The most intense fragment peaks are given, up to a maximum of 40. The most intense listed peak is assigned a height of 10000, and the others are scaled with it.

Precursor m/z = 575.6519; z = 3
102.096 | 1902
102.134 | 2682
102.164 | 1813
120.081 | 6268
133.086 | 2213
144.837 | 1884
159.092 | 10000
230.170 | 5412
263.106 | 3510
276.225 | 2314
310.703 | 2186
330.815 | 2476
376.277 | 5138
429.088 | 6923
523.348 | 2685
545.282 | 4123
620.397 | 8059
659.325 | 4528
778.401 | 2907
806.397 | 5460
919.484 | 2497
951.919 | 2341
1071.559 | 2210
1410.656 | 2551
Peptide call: (tmt)-EAN(deam)NFLWPFK(tmt)
Conf.: 95%
Mods: a TMT 6/10/11-plex tag on the N-terminus, deamidation on N3 and a TMT 6/10/11-plex tag on K10
Error: -0.0 ppm
Intensity explained: 64%
Backbone bonds with an ion: 7 of 9
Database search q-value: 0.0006
Order taken from the database: E1-N3
Peak assignments: [(120.081, "imm. F"), (159.092, "imm. W"), (230.170, "cleaved tag"), (310.703, "y_3++"), (376.277, "y_1"), (523.348, "y_2"), (545.282, "b_3"), (620.397, "y_3"), (659.325, "b_4"), (778.401, "a_5"), (806.397, "b_5"), (919.484, "b_6")]

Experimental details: The sample under study is from Rattus norvegicus. Proteins were proteolysed with trypsin. Instrument | LTQ Orbitrap Elite.